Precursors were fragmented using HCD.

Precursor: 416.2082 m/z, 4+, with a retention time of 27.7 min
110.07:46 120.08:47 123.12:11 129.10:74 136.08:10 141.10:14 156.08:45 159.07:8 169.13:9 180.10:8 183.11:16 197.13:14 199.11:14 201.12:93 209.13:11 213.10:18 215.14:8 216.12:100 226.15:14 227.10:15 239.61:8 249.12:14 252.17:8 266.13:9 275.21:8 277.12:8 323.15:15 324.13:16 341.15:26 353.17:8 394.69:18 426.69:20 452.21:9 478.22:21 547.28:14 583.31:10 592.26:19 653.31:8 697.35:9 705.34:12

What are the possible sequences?
DLKPENIM[+15.9949]LNHQGH - secure

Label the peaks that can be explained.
{"Imm-H": 110.07, "y1": 156.08, "a2": 201.12, "y2": 213.10, "y4++": 239.61, "y3-H2O": 323.15, "y3-NH3": 324.13, "y6++": 353.17, "y7-CH4SO++": 394.69, "y7++": 426.69, "y4": 478.22, "b5": 583.31, "y5": 592.26, "y11++": 653.31, "b6": 697.35, "y6": 705.34}

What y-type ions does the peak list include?
y1, y2, y4, y5, y6, y7 and y11.

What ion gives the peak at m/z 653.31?
mz=653.31; ion=y11++; description=the last 11 residues (PENIMLNHQGH), charge 2+

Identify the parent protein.
Ribosomal protein S6 kinase beta-1 (RPS6KB1, P23443), residues 218 to 231.